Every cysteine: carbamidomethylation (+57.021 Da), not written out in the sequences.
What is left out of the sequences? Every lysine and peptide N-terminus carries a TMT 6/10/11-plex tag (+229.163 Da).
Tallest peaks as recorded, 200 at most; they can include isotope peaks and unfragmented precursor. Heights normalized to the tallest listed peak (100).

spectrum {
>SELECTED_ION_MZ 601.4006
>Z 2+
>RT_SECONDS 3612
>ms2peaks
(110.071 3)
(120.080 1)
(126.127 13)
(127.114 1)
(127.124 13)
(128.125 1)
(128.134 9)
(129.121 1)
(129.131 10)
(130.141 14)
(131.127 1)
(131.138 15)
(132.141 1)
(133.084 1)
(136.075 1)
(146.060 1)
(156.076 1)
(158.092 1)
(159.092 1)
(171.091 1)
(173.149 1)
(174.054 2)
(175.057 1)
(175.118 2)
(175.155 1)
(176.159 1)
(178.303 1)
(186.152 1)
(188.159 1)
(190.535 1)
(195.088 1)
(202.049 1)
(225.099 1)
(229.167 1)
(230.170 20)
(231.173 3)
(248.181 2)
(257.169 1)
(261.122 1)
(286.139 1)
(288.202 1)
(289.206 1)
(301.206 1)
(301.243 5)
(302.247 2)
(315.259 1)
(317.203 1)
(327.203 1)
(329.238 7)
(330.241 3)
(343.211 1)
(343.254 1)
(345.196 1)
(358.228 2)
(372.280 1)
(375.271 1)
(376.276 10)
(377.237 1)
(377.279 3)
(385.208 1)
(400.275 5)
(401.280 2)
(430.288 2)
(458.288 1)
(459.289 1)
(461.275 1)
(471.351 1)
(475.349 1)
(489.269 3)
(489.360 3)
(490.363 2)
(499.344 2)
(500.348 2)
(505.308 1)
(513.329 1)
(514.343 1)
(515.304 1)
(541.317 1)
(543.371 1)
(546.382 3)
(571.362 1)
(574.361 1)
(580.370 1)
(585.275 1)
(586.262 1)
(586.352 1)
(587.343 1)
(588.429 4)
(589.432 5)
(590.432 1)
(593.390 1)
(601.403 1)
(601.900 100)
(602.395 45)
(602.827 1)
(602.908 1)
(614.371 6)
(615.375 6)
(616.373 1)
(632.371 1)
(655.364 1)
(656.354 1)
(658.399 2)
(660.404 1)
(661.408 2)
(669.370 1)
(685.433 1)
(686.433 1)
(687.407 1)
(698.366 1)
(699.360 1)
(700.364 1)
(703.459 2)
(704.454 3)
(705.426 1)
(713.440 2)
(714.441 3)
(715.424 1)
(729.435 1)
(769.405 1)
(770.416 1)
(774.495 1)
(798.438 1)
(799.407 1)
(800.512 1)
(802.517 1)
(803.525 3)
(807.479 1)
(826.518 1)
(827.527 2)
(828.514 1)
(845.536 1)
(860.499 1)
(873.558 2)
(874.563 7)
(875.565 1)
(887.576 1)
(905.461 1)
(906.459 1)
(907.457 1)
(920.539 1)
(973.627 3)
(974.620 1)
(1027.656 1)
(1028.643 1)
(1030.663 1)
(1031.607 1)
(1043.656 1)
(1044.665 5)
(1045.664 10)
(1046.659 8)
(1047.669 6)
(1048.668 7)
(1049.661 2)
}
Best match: VAVDVLK, 95%
Monoisotopic mass: 1200.7848 Da
Matched intensity: 35%
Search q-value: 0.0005
Measured neutral mass: 1200.787 Da
Annotation: 230.170 = cleaved tag; 131.138 = tag reporter; 130.141 = tag reporter; 126.127 = tag reporter; 127.124 = tag reporter; 129.131 = tag reporter; 376.276 = y1; 128.134 = tag reporter; 329.238 = b1; 614.371 = b4; 400.275 = b2; 301.243 = a1; 588.429 = y3; 489.360 = y2; 330.241 = b1 isotope; 231.173 = cleaved tag isotope; 377.279 = y1 isotope; 873.558 = y6; 703.459 = y4; 499.344 = b3; 401.280 = b2 isotope; 490.363 = y2 isotope; 713.440 = b5; 302.247 = a1 isotope; 802.517 = y5; 132.141 = tag reporter isotope; 826.518 = b6; 601.403 = precursor 2+; 471.351 = a3; 286.139 = int. AVD; 385.208 = int. AVDV; 686.433 = y4-NH3; 372.280 = a2; 128.125 = tag reporter
Looks chimeric with: VPDNNLPYFHK, 3+, precursor 601.34. Ions: 541.317 = b3; 655.364 = b4; 660.404 = y3; 769.405 = b5

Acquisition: The study's record names Homo sapiens and Mus musculus. The sample: method: TMT isobaric labelling, high pH reversed-phase fractionation, nanoLC-MS/MS DDA; fraction: fraction 3. The sample was digested using trypsin. Fragmentation technique: HCD.